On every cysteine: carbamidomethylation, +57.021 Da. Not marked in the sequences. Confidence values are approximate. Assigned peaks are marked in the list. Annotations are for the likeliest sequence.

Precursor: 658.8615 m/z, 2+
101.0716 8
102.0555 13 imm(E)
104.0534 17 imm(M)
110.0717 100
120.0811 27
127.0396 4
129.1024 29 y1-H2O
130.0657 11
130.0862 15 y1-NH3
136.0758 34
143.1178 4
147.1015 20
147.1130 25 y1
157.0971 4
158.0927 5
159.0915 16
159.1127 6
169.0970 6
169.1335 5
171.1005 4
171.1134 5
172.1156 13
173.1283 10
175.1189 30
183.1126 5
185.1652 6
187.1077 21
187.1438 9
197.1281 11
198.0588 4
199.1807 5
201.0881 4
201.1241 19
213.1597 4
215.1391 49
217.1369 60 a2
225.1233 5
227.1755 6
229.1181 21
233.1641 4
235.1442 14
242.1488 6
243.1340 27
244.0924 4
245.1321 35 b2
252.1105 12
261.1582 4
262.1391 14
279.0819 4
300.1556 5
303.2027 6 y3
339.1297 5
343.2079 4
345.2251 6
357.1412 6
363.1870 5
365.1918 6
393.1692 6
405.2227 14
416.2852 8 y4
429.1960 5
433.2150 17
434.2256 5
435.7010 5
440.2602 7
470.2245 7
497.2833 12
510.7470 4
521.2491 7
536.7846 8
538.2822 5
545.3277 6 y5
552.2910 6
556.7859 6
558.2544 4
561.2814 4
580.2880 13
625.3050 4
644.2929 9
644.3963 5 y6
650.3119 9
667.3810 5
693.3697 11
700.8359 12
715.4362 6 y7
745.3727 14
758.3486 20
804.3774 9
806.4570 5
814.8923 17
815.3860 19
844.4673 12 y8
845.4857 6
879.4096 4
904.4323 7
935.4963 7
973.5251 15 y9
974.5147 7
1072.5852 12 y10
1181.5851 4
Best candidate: MLVEEAVELGVK
Estimated confidence: secure
Modifications: none; Formula: C58H101N13O19S; Theoretical neutral mass: 1315.7057 Da; Precursor error: +2.1 ppm; Intensity explained: 22%; Bonds covered: 9 of 11; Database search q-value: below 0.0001; Precursor neutral mass: 1315.708 Da

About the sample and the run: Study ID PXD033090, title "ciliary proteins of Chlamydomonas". The sample material stems from Chlamydomonas reinhardtii. Digestion of the proteins employed trypsin. Peptides were fragmented with HCD and the spectra were recorded on Q Exactive HF.